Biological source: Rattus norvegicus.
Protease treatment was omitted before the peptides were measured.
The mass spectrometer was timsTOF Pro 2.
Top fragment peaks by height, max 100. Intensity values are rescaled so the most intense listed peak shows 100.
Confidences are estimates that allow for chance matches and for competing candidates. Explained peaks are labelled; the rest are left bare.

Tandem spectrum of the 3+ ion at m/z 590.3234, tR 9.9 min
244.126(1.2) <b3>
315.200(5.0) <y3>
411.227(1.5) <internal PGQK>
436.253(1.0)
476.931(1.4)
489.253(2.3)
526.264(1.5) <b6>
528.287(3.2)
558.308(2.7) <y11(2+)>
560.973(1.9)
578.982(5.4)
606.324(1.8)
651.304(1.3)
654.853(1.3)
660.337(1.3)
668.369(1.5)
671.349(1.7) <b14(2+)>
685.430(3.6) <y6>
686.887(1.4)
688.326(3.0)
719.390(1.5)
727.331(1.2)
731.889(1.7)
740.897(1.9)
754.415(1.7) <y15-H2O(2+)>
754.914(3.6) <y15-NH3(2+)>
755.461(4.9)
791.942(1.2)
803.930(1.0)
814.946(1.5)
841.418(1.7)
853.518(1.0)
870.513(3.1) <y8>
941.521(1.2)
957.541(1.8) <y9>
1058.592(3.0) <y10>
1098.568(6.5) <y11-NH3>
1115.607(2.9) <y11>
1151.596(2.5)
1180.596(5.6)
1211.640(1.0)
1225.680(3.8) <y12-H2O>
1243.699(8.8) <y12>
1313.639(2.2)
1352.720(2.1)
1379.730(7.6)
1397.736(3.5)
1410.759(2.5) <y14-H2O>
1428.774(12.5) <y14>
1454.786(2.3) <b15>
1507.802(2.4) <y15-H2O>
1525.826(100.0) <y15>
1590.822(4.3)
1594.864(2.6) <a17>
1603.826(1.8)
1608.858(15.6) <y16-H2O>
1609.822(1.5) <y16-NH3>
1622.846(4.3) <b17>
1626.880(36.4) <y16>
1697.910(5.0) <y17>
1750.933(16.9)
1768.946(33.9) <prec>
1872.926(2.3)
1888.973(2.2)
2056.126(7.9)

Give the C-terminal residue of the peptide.
K (lysine).

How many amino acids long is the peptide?
Its length is 18 residues.

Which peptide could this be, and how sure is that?
AATPGQKGTSNATRIPAK, 0.99

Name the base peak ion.
Ion y15 is the peak at m/z 1525.826: the last 15 residues (PGQKGTSNATRIPAK), charge 1+.

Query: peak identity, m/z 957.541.
The peak at m/z 957.541 is the ion y9, which here means the last 9 residues (SNATRIPAK), charge 1+.

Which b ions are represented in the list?
b3, b6, b14, b15 and b17.

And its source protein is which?
Microtubule-associated protein tau (Mapt, P19332), residues 468 to 485 (not unique: other genes encoding it, 2).